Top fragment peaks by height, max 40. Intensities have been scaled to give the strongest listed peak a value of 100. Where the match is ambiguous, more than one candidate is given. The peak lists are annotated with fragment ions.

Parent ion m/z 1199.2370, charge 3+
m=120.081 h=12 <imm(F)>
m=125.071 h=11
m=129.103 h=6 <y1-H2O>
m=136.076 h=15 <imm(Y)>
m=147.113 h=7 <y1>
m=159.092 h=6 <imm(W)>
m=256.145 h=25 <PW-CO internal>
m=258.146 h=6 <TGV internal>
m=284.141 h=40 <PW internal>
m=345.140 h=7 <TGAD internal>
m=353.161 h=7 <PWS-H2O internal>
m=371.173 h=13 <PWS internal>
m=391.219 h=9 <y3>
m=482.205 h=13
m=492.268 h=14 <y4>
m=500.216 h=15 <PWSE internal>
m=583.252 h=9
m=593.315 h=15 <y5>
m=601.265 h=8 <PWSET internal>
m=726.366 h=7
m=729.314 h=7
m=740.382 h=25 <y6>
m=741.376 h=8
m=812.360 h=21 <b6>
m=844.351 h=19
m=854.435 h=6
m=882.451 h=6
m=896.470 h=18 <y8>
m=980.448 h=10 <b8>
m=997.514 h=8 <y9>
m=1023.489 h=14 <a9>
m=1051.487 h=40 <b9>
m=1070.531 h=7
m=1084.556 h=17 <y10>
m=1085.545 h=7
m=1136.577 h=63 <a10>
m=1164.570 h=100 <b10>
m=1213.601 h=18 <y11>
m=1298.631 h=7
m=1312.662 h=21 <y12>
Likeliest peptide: FYTERDPAAIPWSETGADYIVESTGVFTTTE(+14.02)K
Posterior probability: 35%
Could also be: something unlisted (confidence 65%)
Neutral mass: 3594.689 Da

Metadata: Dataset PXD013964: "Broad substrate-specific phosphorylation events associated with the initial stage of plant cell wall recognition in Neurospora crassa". Organism: Neurospora crassa. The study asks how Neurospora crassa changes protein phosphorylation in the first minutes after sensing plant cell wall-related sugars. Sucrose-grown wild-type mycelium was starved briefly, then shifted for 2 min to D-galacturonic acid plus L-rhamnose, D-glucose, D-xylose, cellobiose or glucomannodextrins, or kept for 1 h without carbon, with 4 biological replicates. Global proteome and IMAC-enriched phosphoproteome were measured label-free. Recorded for this sample: strain: FGSC 2489; genotype: wild type; medium: Vogel's salts, pre-grown on 2% sucrose; treatment: cellobiose; dose: 0.5%; time: 2 minute. Proteolytic enzyme: trypsin. The instrument was Q Exactive.